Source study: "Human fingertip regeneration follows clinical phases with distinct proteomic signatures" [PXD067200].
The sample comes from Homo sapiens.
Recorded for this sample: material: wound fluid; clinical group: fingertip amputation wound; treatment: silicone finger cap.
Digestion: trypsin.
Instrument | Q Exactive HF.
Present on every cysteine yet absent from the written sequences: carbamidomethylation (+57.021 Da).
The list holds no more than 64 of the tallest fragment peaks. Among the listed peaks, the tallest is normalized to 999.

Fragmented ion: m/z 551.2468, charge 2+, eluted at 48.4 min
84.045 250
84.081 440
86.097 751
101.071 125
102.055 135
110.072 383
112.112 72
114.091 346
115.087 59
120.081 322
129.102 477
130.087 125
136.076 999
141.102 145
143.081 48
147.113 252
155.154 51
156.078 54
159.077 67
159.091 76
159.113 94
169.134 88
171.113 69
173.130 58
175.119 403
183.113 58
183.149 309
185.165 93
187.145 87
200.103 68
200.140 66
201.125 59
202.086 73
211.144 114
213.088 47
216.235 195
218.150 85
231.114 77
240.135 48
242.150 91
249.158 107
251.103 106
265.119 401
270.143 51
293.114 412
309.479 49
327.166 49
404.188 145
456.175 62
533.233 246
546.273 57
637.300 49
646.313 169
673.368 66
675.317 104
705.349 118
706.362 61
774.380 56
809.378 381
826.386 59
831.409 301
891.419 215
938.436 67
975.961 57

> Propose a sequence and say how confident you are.
YEYLEGGDR, very high

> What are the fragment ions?
84.045 [Imm-E-H2O], 86.097 [Imm-L/I], 102.055 [Imm-E], 136.076 [Imm-Y], 175.119 [y1], 265.119 [a2], 293.114 [b2], 404.188 [y4], 456.175 [b3], 533.233 [y5], 646.313 [y6], 809.378 [y7], 938.436 [y8]

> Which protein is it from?
Hepatocyte growth factor activator serine protease (HGFAC, Q04756), residues 208 to 216.

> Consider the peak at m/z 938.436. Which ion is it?
Ion y8 is the peak at m/z 938.436: the last 8 residues (EYLEGGDR), charge 1+.